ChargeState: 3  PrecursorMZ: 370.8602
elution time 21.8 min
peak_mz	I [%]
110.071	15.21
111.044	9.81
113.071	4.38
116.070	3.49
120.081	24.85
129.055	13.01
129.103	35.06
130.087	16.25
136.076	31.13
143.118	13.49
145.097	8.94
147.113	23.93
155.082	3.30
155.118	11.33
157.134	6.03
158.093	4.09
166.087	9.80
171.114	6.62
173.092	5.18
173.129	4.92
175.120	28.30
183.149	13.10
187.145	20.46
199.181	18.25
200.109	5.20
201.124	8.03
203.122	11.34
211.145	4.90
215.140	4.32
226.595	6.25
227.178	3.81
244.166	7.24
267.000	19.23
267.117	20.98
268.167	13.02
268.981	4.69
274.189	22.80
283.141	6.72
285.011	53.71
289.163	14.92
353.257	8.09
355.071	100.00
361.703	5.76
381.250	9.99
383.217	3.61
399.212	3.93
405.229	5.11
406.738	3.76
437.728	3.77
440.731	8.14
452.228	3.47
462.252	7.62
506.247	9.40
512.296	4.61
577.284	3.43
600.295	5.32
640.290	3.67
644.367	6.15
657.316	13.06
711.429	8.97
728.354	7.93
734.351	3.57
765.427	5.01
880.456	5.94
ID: VMDSFRVEK, probability 0.90
Modified residues: none
Precursor mass error: +4.4 ppm
Share of listed intensity explained: 18%
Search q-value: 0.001
From protein: PsbP domain-containing protein 1, chloroplastic (PPD1, O23403)
Neutral mass: 1109.559 Da
Stretches of unproven order: S4-E8
Matched peaks: 120.081: imm F | 129.103: y1-H2O | 130.087: y1-NH3 | 147.113: y1 | 203.122: a2 | 383.217: y6++ | 440.731: y7++ | 506.247: y8++ | 765.427: y6 | 880.456: y7

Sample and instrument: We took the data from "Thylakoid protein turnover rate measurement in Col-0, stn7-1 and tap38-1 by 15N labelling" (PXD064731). This one is from Arabidopsis thaliana. The sample: strain: Col-0; genotype: wild type; treatment: 15N metabolic labelling. The protein sample was treated with trypsin for digestion. Instrument = Orbitrap Exploris 240; fragmentation = HCD.